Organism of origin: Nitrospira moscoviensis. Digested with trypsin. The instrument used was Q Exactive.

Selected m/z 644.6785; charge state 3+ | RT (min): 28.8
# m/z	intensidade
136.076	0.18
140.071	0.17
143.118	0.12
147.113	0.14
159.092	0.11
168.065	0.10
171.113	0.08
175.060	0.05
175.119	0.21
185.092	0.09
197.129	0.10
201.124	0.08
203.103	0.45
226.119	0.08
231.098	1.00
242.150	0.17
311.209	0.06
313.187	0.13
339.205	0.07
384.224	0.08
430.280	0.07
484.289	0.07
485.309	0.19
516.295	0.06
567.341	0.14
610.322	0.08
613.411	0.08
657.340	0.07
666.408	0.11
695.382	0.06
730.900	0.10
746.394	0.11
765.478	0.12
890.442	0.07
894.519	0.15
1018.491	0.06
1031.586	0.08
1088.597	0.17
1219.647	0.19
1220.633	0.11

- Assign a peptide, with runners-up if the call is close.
  TEAGLAAVMGHEVVHALAR 0.99

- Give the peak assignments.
  - 231.098: b_2
- 203.103: a_2
- 175.119: y_1
- 1219.647: y_11
- 242.150: int AGL
- 1088.597: y_10
- 894.519: y_8
- 567.341: y_5
- 313.187: int AGLA
- 765.478: y_7
- 143.118: int GL-CO
- 666.408: y_6
- 730.900: y_14^2
- 1031.586: y_9
- 610.322: y_11^2
- 171.113: int GL
- 430.280: y_4
- 516.295: y_9^2
- 695.382: y_13^2

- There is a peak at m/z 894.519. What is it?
  m/z 894.519 = y_8; the last 8 residues (EVVHALAR), charge 1+.